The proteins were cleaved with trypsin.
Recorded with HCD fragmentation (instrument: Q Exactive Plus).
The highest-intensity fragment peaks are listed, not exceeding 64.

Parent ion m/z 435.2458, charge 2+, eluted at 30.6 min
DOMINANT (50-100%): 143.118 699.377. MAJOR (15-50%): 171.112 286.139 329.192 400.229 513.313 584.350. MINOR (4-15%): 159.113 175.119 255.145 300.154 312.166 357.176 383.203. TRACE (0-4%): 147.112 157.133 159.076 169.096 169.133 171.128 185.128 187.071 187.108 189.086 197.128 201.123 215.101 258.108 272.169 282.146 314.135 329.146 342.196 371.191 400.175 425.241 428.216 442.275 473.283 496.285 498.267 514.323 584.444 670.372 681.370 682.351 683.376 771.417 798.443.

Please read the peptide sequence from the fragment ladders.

Given a precursor m/z of 435.2458 and a charge of 2+, the neutral mass equals 868.477 Da.

y series (read from the C-terminus; start 19.018, water plus a proton):
y1 175.119: +156.101 = R
y2 272.169: +97.050 = P
y3 329.192: +57.023 = G
y4 400.229: +71.037 = A
y5 513.313: +113.084 = L/I
y6 584.350: +71.037 = A
y7 699.377: +115.027 = D
y8 798.443: +99.066 = V
What remains between the final y ion and the whole peptide (MH+)? 71.04 = A

The b ions, taken from the N-terminus, build up from a proton (1.007):
b2 171.112: +170.105 = a gap, perhaps A + V, or G + L/I
b3 286.139: +115.027 = D
b4 357.176: +71.037 = A

Result: AVDAIAGPR, 868.477 Da (calculated). The ladders do not distinguish L from I.

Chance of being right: 99%
Fragment matches:
y1	175.119
y2	272.169
y3	329.192
y4	400.229
y5	513.313
y6	584.350
y7	699.377
y8	798.443
b2	171.112
b3	286.139
b4	357.176
y2-NH3	255.145
y3-NH3	312.166
y4-NH3	383.203
y5-NH3	496.285
y7-H2O	681.370
y7-NH3	682.351
a2	143.118
int. AI-CO	157.133
int. DA-CO	159.076
int. AI	185.128
int. DA	187.071
int. VD-CO	187.108
int. VD	215.101
int. DAI	300.154
int. DAIA	371.191